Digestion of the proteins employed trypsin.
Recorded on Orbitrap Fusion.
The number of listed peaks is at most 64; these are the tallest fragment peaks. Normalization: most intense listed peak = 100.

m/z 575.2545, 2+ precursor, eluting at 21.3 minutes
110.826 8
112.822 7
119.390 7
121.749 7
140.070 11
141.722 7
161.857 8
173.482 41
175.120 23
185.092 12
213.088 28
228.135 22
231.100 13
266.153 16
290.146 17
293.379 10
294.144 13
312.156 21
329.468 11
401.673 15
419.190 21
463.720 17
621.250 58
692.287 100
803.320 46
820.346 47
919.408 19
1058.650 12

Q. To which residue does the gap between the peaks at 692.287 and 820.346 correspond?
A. Measured gap 128.059 versus residue mass 128.059: a match to glutamine (Q).

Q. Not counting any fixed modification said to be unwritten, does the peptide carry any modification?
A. No, none.

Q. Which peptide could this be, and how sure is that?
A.
* ETVQASDEDR (99%)

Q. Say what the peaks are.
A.
y1 175.120
y2 290.146
y3 419.190
y5 621.250
y6 692.287
y7 820.346
y8 919.408
b2 231.100
y7-NH3 803.320
y7-H2O²⁺ 401.673
b2-H2O 213.088
b3-H2O 312.156
int(VQ) 228.135

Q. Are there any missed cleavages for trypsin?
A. Count: 0.

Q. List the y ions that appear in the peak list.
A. y1, y2, y3, y5, y6, y7 and y8.

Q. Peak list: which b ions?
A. b2.

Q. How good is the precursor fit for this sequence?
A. Using the theoretical m/z of 575.2546, one obtains an error of -0.1 ppm.